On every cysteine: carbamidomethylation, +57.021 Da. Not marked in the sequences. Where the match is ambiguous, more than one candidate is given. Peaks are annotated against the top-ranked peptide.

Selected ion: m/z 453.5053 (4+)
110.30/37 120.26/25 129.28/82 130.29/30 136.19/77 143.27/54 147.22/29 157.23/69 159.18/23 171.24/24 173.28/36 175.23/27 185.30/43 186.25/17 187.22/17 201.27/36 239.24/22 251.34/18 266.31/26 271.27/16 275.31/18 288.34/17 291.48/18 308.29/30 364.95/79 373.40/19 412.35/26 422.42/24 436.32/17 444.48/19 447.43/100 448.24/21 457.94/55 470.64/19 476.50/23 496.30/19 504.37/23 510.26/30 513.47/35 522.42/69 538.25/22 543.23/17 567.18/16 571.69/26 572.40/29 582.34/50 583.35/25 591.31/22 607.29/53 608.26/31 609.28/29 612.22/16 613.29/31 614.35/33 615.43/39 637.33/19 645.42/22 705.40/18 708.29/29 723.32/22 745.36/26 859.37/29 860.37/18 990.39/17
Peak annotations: y1 +K 147.22, y2 +K 275.31, y3 +H 412.35, y5 +GL 582.34, y6 +Y 745.36, y6^2+ 373.40, y7 +N 859.37, y8 +M 990.39, y11^2+ +SLV 645.42, y13^3+ +TH 510.26, y14^3+ +V 543.23, b2 +LA 185.30, b5 +VTH 522.42, b11^2+ 615.43, b6-18 591.31, a2 157.23, y12^3+ or b9^2+ 476.50, imm H 110.30, imm Y 136.19, y5 iso1 583.35, y7 iso1 860.37
Sequence: LAVTHSLVMNYGLHKK
Posterior probability: 0.99
Next best: -
Modified residues: none
Molecular formula: C82H135N23O21S
Monoisotopic mass: 1809.9924 Da
Protein match: Histone deacetylase (HDAC3, Q9VNC2)
Protein positions: 30-45

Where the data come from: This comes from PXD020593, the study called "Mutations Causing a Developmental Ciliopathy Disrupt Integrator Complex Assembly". Species listed for the study: Drosophila melanogaster and Homo sapiens. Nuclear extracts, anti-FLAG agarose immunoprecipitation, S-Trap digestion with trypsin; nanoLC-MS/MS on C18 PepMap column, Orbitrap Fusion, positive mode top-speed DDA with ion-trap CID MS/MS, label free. Conditions of this sample: strain: S2. Enzymatic digestion was performed using trypsin. Measurements were performed with Orbitrap Fusion as the instrument. The fragment scans are low resolution (about ±0.5 m/z).